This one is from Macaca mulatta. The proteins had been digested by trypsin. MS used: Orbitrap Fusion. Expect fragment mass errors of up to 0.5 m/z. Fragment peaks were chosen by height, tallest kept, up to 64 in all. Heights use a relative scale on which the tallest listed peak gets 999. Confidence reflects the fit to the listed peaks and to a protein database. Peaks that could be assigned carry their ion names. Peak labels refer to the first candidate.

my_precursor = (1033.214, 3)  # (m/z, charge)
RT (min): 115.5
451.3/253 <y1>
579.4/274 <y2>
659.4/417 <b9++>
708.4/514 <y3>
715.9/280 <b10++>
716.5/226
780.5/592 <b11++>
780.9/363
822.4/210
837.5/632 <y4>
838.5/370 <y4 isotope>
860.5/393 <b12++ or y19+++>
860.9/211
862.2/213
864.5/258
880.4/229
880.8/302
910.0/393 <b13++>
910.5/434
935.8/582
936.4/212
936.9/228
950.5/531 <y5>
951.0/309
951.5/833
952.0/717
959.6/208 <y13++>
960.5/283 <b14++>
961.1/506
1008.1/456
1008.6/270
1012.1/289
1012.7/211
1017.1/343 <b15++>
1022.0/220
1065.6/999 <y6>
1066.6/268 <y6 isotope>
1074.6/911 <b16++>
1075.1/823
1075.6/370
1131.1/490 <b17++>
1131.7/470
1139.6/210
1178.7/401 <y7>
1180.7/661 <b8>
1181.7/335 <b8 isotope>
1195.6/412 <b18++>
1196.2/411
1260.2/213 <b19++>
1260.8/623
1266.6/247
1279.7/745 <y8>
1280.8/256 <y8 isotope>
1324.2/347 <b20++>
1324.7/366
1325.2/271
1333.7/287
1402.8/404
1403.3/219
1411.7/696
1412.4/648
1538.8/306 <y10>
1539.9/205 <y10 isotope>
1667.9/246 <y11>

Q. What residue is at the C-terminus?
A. K (lysine).

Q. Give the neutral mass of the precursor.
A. The calculation (m/z − 1.00728) × 3 returns 3096.620 Da.

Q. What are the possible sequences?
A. [+304.2071]-TLFTGNLEHLEC[+57.0215]VTLDIEEQK[+304.2071] 99%

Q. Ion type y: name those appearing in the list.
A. y1, y2, y3, y4, y5, y6, y7, y8, y10, y11 and y13.